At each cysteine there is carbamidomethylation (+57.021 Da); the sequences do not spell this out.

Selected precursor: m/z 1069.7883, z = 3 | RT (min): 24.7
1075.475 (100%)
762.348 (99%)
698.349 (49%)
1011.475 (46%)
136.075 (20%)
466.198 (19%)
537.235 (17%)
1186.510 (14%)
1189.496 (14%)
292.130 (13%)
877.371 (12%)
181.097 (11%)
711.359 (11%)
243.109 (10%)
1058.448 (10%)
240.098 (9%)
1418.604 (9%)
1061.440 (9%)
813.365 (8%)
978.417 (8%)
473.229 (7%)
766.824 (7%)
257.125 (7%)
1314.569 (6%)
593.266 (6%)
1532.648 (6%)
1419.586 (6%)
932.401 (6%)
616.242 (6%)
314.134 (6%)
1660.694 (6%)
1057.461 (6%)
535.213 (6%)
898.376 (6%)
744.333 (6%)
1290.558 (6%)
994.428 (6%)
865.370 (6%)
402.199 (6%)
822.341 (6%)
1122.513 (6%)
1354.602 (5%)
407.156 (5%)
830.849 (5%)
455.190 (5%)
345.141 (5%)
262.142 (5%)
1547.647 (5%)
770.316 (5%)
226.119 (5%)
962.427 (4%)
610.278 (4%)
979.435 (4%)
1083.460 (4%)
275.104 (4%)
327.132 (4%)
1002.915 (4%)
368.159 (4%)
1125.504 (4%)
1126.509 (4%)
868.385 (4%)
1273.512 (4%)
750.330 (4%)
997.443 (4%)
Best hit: YQDQM[+15.9949]IHEQTQNQSEQQPTDPQAGM[+15.9949]DK (very strong)
Modified residues: oxidation on M5 and oxidation on M25 | Chemical formula: C129H199N39O53S2 | Theoretical neutral mass: 3206.3517 Da | Precursor error: -2.7 ppm | Bond coverage: 18 of 26 | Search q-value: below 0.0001 | Protein's organism: Toxoplasma gondii | Neutral mass: 3206.343 Da
Assigned peaks:
1075.475 (100%) y10
762.348 (99%) y7
698.349 (49%) y7-CH4SO
1011.475 (46%) y10-CH4SO
136.075 (20%) immonium Y
466.198 (19%) y4
537.235 (17%) y5
1186.510 (14%) y11-NH3
1189.496 (14%) b9
292.130 (13%) b2
877.371 (12%) y8
181.097 (11%) none
711.359 (11%) none
243.109 (10%) int. QN
1058.448 (10%) y10-NH3
240.098 (9%) none
1418.604 (9%) b11
1061.440 (9%) b8
813.365 (8%) none
978.417 (8%) y9
473.229 (7%) none
766.824 (7%) b12++
257.125 (7%) int. QQ
1314.569 (6%) y12-NH3
593.266 (6%) y11-H2O++
1532.648 (6%) b12
1419.586 (6%) none
932.401 (6%) b7
616.242 (6%) int. PQAGM[+15.9949]D
314.134 (6%) int. PTD
1660.694 (6%) b13
1057.461 (6%) y10-H2O
535.213 (6%) b4
898.376 (6%) none
744.333 (6%) y7-H2O
1290.558 (6%) b10
994.428 (6%) none
865.370 (6%) b14-H2O++
402.199 (6%) y4-CH4SO
822.341 (6%) b13-NH3++
1122.513 (6%) none
1354.602 (5%) b11-CH4SO
407.156 (5%) b3
830.849 (5%) b13++
455.190 (5%) none
345.141 (5%) int. QSE
262.142 (5%) y2
1547.647 (5%) y14
770.316 (5%) none
226.119 (5%) int. QP
962.427 (4%) none
610.278 (4%) none
979.435 (4%) none
1083.460 (4%) none
275.104 (4%) b2-NH3
327.132 (4%) int. QSE-H2O
1002.915 (4%) b16++
368.159 (4%) none
1125.504 (4%) b9-CH4SO
1126.509 (4%) b9-CH4SO isotope
868.385 (4%) none
1273.512 (4%) b10-NH3
750.330 (4%) none
997.443 (4%) b8-CH4SO

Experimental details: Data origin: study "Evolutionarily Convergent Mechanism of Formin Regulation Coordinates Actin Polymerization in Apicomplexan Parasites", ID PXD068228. Sample origin: Toxoplasma gondii ME49. The sample: strain: ME49; extract: in-gel tryptic digest. Enzyme: trypsin. Spectrometer: Orbitrap Eclipse.